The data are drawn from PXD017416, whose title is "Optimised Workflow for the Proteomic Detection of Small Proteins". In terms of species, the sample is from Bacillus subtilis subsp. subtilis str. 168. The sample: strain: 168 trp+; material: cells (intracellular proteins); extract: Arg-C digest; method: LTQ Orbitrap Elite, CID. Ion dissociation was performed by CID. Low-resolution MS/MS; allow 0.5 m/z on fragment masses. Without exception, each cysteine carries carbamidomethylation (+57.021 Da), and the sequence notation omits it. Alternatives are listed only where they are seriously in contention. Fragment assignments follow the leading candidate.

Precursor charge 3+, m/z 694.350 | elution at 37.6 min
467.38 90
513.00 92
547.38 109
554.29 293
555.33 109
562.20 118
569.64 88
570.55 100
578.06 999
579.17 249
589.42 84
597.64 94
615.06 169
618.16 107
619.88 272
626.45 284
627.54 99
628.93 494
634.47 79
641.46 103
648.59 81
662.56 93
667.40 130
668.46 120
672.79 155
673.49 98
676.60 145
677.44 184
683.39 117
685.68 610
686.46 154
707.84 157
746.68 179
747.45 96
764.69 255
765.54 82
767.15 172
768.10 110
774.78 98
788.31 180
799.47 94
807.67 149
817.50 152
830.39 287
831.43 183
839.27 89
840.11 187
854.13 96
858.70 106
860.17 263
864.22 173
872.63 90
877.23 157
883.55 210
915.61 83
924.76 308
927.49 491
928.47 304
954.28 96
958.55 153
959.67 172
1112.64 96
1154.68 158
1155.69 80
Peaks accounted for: 467.38 -> y3 +EYR | 554.29 -> y4 +S | 667.40 -> y5 +I | 830.39 -> y6 +Y | 958.55 -> y7 +Q | 1154.68 -> y9 +PV | 578.06 -> y9++ | 927.49 -> b8 | 513.00 -> b9++ +P | 626.45 -> b11++ +VQ | 707.84 -> b12++ +Y | 764.69 -> b13++ +I | 872.63 -> b15++ +SE | 954.28 -> b16++ +Y | 555.33 -> y4 M+1 | 831.43 -> y6 M+1 | 928.47 -> b8 M+1 | 1155.69 -> y9 M+1
Proposed sequence: LRLDENGEPVQYISEYR
Reliability: firm
Modified residues: none
Calculated monoisotopic mass: 2080.0225 Da
Intensity explained: 37%
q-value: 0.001
Species: Bacillus subtilis
Neutral mass: 2080.028 Da